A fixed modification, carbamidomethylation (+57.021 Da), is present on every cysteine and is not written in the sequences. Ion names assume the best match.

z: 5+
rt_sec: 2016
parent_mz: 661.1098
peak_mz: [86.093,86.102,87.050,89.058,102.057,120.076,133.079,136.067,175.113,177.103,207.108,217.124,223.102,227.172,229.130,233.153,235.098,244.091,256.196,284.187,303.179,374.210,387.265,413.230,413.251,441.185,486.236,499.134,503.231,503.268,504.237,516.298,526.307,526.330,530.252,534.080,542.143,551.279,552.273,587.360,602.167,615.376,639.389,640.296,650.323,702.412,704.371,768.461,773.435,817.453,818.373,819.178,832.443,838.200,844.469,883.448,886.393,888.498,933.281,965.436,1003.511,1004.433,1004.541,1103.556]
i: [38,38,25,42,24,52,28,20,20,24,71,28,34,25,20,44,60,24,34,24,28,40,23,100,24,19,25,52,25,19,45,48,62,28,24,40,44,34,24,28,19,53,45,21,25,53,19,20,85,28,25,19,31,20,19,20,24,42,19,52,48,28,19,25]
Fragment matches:
86.093: L/I immonium
120.076: F immonium
175.113: y1
207.108: a2
229.130: y2-NH3
235.098: b2
303.179: y3
374.210: y4
486.236: y5-NH3
503.231: y5
650.323: PPQLDV internal
818.373: y8
965.436: y9
Leading candidate: SFVPPQLDVLSYGGAEYFTQHFDTVEAGAR
ID confidence: 0.60

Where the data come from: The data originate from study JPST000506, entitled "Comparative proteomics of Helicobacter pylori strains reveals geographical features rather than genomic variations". Digestion of the proteins employed trypsin.